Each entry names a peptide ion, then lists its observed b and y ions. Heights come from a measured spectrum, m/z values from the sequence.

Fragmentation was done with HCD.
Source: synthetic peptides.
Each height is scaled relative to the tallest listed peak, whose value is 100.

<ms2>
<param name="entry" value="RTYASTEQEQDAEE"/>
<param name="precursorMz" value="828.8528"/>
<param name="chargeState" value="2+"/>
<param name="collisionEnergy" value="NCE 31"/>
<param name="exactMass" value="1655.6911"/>
<peaks>
  <Peak mz="148.060" intensity="29" ion="y1"/>
  <Peak mz="258.156" intensity="10" ion="b2"/>
  <Peak mz="277.103" intensity="27" ion="y2"/>
  <Peak mz="348.140" intensity="10" ion="y3"/>
  <Peak mz="405.193" intensity="5" ion="b7^2"/>
  <Peak mz="421.219" intensity="20" ion="b3"/>
  <Peak mz="463.167" intensity="7" ion="y4"/>
  <Peak mz="469.222" intensity="5" ion="b8^2"/>
  <Peak mz="492.257" intensity="50" ion="b4"/>
  <Peak mz="533.744" intensity="18" ion="b9^2"/>
  <Peak mz="579.289" intensity="35" ion="b5"/>
  <Peak mz="591.226" intensity="10" ion="y5"/>
  <Peak mz="597.773" intensity="7" ion="b10^2"/>
  <Peak mz="655.286" intensity="39" ion="b11^2"/>
  <Peak mz="680.336" intensity="42" ion="b6"/>
  <Peak mz="690.805" intensity="7" ion="b12^2"/>
  <Peak mz="809.379" intensity="90" ion="b7"/>
  <Peak mz="937.437" intensity="100" ion="b8"/>
  <Peak mz="1066.480" intensity="80" ion="b9"/>
  <Peak mz="1194.539" intensity="55" ion="b10"/>
  <Peak mz="1309.566" intensity="78" ion="b11"/>
  <Peak mz="1380.603" intensity="39" ion="b12"/>
</peaks>
</ms2>

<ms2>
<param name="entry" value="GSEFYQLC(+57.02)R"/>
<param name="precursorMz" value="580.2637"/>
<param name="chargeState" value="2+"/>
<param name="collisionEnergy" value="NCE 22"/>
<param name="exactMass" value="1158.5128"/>
<peaks>
  <Peak mz="145.061" intensity="13" ion="b2"/>
  <Peak mz="175.119" intensity="11" ion="y1"/>
  <Peak mz="274.103" intensity="32" ion="b3"/>
  <Peak mz="335.150" intensity="33" ion="y2"/>
  <Peak mz="370.181" intensity="5" ion="y5^2"/>
  <Peak mz="421.172" intensity="22" ion="b4"/>
  <Peak mz="443.716" intensity="13" ion="y6^2"/>
  <Peak mz="448.234" intensity="38" ion="y3"/>
  <Peak mz="508.237" intensity="15" ion="y7^2"/>
  <Peak mz="551.753" intensity="7" ion="y8^2"/>
  <Peak mz="576.292" intensity="63" ion="y4"/>
  <Peak mz="584.235" intensity="14" ion="b5"/>
  <Peak mz="712.294" intensity="8" ion="b6"/>
  <Peak mz="739.356" intensity="100" ion="y5"/>
  <Peak mz="825.378" intensity="7" ion="b7"/>
  <Peak mz="886.424" intensity="71" ion="y6"/>
  <Peak mz="985.408" intensity="5" ion="b8"/>
  <Peak mz="1015.467" intensity="9" ion="y7"/>
</peaks>
</ms2>

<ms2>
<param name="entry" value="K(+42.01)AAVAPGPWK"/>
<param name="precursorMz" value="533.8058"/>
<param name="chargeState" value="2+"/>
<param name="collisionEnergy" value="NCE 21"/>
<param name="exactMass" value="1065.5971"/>
<peaks>
  <Peak mz="147.113" intensity="4" ion="y1"/>
  <Peak mz="242.150" intensity="56" ion="b2"/>
  <Peak mz="313.187" intensity="45" ion="b3"/>
  <Peak mz="412.255" intensity="26" ion="b4"/>
  <Peak mz="430.245" intensity="2" ion="y3"/>
  <Peak mz="483.293" intensity="21" ion="b5"/>
  <Peak mz="487.266" intensity="2" ion="y4"/>
  <Peak mz="584.319" intensity="41" ion="y5"/>
  <Peak mz="637.367" intensity="1" ion="b7"/>
  <Peak mz="655.356" intensity="52" ion="y6"/>
  <Peak mz="754.425" intensity="40" ion="y7"/>
  <Peak mz="825.462" intensity="100" ion="y8"/>
  <Peak mz="896.499" intensity="18" ion="y9"/>
  <Peak mz="920.499" intensity="6" ion="b9"/>
</peaks>
</ms2>

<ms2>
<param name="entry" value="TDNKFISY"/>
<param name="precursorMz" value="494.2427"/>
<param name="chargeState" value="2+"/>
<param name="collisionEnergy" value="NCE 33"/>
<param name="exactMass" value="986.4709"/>
<peaks>
  <Peak mz="182.081" intensity="100" ion="y1"/>
  <Peak mz="217.082" intensity="9" ion="b2"/>
  <Peak mz="269.113" intensity="69" ion="y2"/>
  <Peak mz="331.125" intensity="5" ion="b3"/>
  <Peak mz="459.220" intensity="12" ion="b4"/>
  <Peak mz="606.288" intensity="32" ion="b5"/>
  <Peak mz="657.361" intensity="6" ion="y5"/>
  <Peak mz="719.372" intensity="13" ion="b6"/>
  <Peak mz="771.404" intensity="6" ion="y6"/>
  <Peak mz="806.404" intensity="5" ion="b7"/>
  <Peak mz="886.430" intensity="2" ion="y7"/>
</peaks>
</ms2>

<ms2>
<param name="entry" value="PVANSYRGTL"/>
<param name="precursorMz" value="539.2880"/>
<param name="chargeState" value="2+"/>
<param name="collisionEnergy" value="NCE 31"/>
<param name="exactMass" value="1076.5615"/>
<peaks>
  <Peak mz="132.102" intensity="1" ion="y1"/>
  <Peak mz="197.128" intensity="24" ion="b2"/>
  <Peak mz="268.166" intensity="7" ion="b3"/>
  <Peak mz="382.208" intensity="2" ion="b4"/>
  <Peak mz="446.272" intensity="2" ion="y4"/>
  <Peak mz="473.741" intensity="2" ion="b9^2"/>
  <Peak mz="609.336" intensity="4" ion="y5"/>
  <Peak mz="696.367" intensity="10" ion="y6"/>
  <Peak mz="810.410" intensity="24" ion="y7"/>
  <Peak mz="881.448" intensity="100" ion="y8"/>
  <Peak mz="980.516" intensity="28" ion="y9"/>
</peaks>
</ms2>

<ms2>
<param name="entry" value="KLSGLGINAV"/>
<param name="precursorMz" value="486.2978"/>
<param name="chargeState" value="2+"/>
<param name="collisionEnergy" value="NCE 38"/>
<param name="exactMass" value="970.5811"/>
<peaks>
  <Peak mz="118.086" intensity="68" ion="y1"/>
  <Peak mz="189.123" intensity="41" ion="y2"/>
  <Peak mz="242.186" intensity="10" ion="b2"/>
  <Peak mz="278.676" intensity="2" ion="b6^2"/>
  <Peak mz="303.166" intensity="6" ion="y3"/>
  <Peak mz="329.218" intensity="7" ion="b3"/>
  <Peak mz="386.240" intensity="8" ion="b4"/>
  <Peak mz="499.324" intensity="23" ion="b5"/>
  <Peak mz="556.345" intensity="100" ion="b6"/>
  <Peak mz="669.429" intensity="59" ion="b7"/>
  <Peak mz="783.472" intensity="45" ion="b8"/>
  <Peak mz="854.509" intensity="11" ion="b9"/>
</peaks>
</ms2>

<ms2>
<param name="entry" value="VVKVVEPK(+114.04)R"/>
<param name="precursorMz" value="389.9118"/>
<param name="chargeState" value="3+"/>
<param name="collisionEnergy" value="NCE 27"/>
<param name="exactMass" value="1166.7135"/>
<peaks>
  <Peak mz="175.119" intensity="11" ion="y1"/>
  <Peak mz="199.144" intensity="17" ion="b2"/>
  <Peak mz="257.658" intensity="32" ion="y3^2"/>
  <Peak mz="263.192" intensity="1" ion="b5^2"/>
  <Peak mz="327.239" intensity="17" ion="b3"/>
  <Peak mz="327.713" intensity="4" ion="b6^2"/>
  <Peak mz="417.257" intensity="8" ion="y2"/>
  <Peak mz="421.248" intensity="1" ion="y6^2"/>
  <Peak mz="426.307" intensity="18" ion="b4"/>
  <Peak mz="485.296" intensity="52" ion="y7^2"/>
  <Peak mz="514.310" intensity="100" ion="y3"/>
  <Peak mz="525.376" intensity="11" ion="b5"/>
  <Peak mz="534.830" intensity="27" ion="y8^2"/>
  <Peak mz="643.352" intensity="21" ion="y4"/>
  <Peak mz="654.419" intensity="6" ion="b6"/>
  <Peak mz="742.421" intensity="37" ion="y5"/>
  <Peak mz="841.489" intensity="32" ion="y6"/>
</peaks>
</ms2>